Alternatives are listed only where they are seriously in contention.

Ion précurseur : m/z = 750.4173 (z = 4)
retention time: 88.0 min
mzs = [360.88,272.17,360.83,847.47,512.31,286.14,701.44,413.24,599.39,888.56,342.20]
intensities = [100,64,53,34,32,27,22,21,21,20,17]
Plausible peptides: {"VADLLLLDVAPLSM(+15.99)GLETAGGVM(+15.99)TTLIPR": "30%", "VADILLLDVAPLSM(+15.99)GLETAGGVM(+15.99)TTLIPR": "30%"}
These differ only by I and L, which have the same mass.
Fragment matches under the best match: y2 272.17 | y5 599.39 | y7 847.47 | b3 286.14 | b5 512.31 | int. DLL 342.20 | int. ADLL 413.24

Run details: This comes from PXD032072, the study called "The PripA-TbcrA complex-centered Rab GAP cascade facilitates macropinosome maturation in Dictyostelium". Species of origin: Dictyostelium discoideum. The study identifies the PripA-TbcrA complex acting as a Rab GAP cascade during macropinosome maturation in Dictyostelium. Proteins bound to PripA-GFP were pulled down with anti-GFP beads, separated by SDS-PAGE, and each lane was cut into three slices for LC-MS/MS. Digestion: trypsin. Setup: Q Exactive, HCD.